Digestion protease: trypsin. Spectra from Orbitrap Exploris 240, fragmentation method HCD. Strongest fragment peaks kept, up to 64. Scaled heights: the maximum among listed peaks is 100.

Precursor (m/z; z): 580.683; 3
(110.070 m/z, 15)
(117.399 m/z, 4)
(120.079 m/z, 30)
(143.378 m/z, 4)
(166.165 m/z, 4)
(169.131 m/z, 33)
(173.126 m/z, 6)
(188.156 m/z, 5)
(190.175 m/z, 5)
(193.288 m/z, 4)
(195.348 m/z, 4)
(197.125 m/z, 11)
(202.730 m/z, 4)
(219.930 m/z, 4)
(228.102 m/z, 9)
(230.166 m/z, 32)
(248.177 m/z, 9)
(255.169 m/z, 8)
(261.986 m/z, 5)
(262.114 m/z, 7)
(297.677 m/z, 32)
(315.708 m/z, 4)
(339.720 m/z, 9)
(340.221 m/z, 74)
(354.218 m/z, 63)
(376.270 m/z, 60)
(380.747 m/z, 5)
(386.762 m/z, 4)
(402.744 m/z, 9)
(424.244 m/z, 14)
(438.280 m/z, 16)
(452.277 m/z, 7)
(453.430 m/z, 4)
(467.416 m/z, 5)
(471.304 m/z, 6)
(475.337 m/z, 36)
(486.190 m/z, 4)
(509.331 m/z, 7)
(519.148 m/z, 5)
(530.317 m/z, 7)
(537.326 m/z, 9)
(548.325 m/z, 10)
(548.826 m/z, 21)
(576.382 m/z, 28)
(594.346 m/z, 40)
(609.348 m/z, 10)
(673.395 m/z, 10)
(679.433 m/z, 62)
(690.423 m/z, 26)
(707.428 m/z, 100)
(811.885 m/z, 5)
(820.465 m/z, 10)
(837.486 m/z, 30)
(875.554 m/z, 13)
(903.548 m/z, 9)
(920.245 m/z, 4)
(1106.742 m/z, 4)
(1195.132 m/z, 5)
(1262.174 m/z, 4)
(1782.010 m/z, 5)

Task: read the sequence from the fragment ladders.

Given a precursor m/z of 580.683 and a charge of 3+, the neutral mass equals 1739.027 Da.

y-ion ladder, read starting at the C-terminus, from H2O plus a proton (19.018):
y1 376.270: +357.252 = K(+229.16)
y2 475.337: +99.067 = V
y3 576.382: +101.045 = T
y4 690.423: +114.041 = N
y5 837.486: +147.063 = F
What remains between the final y ion and the whole peptide (MH+)? 902.55 = an open gap

Beginning at a proton (1.007), read the b ions from the N-terminus:
b1 424.244: +423.237 = H(+57.02) with the terminal +229.16
b2 537.326: +113.082 = L/I
b3 594.346: +57.020 = G
b4 707.428: +113.082 = L/I
b6 903.548: +196.120 = a mass that would fit P + V

Together the steps give (+229.16)-H(+57.02)LGL<gap 196.120>FNTVK(+229.16), with each open stretch written as its mass. I and L are not distinguished.

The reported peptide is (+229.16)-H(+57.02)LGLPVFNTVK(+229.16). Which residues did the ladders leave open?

PV accounts for the 196.120 gap (calc. 196.121).
Calculated mass 1739.050 Da; observed 1739.027 Da.

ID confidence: good, 90%
Explained peaks:
- 110.07: imm. H
- 120.08: imm. F
- 169.13: int PV-28
- 197.13: int PV
- 230.17: cleaved tag
- 262.11: int FN
- 297.68: b3^2
- 354.22: b4^2
- 376.27: y1
- 402.74: b5^2
- 424.24: b1
- 452.28: b6^2
- 475.34: y2
- 509.33: a2
- 537.33: b2
- 576.38: y3
- 594.35: b3
- 673.40: y4-17
- 679.43: a4
- 690.42: y4
- 707.43: b4
- 820.47: y5-17
- 837.49: y5
- 875.55: a6
- 903.55: b6